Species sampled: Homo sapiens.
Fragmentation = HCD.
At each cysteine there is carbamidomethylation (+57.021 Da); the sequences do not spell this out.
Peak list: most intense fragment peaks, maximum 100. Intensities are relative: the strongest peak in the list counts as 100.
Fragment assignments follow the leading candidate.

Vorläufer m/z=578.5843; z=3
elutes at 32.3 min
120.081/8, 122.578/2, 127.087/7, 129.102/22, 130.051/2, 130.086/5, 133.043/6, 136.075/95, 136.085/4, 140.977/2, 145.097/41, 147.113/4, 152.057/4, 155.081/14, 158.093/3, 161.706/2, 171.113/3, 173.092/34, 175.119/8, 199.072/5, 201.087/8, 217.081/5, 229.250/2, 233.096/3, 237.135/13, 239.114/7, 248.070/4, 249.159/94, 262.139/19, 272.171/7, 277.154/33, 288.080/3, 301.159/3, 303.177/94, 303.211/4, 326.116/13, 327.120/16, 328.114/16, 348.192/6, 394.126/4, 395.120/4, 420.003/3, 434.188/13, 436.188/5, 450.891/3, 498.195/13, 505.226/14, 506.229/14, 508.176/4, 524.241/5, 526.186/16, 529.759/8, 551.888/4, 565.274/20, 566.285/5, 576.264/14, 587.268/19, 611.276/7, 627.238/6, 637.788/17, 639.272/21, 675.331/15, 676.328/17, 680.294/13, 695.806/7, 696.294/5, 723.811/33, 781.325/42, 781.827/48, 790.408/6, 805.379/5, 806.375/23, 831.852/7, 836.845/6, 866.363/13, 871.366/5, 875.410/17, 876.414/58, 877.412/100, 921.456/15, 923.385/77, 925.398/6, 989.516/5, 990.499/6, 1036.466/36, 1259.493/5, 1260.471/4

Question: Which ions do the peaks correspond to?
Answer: 120.081 -> Imm-F; 145.097 -> a2; 155.081 -> b2-H2O; 158.093 -> y1-NH3; 173.092 -> b2; 175.119 -> y1; 288.080 -> N[Deamidated]GD internal; 303.177 -> y2; 328.114 -> b4-NH3; 565.274 -> y4; 587.268 -> y10++; 637.788 -> y11++; 680.294 -> y5; 723.811 -> y13++; 781.325 -> y14++; 781.827 -> y14++ isotope; 831.852 -> y15++; 866.363 -> y7; 923.385 -> y8; 925.398 -> b10; 1036.466 -> y9

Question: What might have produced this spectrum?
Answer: ATN[Deamidated]GDTHLGGEDFDQR
Estimated confidence: confident, 99%

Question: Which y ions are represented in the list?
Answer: y1, y2, y4, y5, y7, y8, y9, y10, y11, y13, y14 and y15.

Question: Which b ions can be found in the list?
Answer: b2 and b10.

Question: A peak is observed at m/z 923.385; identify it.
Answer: For m/z 923.385, the assignment is y8: the last 8 residues (GGEDFDQR), charge 1+.

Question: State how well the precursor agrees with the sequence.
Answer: The deviation from the calculated m/z of 578.5836 is +1.3 ppm.